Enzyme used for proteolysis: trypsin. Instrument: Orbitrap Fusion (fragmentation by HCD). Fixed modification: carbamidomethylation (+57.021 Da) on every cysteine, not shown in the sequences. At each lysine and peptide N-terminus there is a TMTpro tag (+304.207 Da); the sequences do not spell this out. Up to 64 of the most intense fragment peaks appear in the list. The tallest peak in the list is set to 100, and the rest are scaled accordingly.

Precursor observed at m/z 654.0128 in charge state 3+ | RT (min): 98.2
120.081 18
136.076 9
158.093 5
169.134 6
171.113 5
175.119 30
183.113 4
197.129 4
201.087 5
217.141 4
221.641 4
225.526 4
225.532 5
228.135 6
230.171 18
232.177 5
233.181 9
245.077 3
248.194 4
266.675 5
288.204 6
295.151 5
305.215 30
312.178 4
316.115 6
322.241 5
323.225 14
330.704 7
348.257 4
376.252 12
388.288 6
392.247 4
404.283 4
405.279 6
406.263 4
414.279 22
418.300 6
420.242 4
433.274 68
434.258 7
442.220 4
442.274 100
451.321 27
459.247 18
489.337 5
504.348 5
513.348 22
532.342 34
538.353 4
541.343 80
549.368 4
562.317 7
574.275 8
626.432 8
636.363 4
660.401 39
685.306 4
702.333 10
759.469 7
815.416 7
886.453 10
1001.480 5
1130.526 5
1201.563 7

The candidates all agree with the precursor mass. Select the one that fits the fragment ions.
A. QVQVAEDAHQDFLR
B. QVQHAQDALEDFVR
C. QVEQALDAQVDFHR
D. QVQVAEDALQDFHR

Answer: D, QVQVAEDALQDFHR. How many b and y ions match? 11 for A, 4 for B, 6 for C and 14 for D.

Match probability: 99%
Fragment annotation: {"433.274": "b1", "660.401": "b3", "532.342": "b2", "175.119": "y1", "305.215": "cleaved tag", "459.247": "y3", "120.081": "imm. F", "886.453": "y7", "702.333": "y5", "574.275": "y4", "815.416": "y6", "1201.563": "y10", "759.469": "b4", "405.279": "a1", "316.115": "internal AED", "158.093": "y1-17", "1130.526": "y9", "504.348": "a2", "295.151": "y2-17", "1001.480": "y8", "685.306": "y5-17", "312.178": "y2", "442.220": "y3-17"}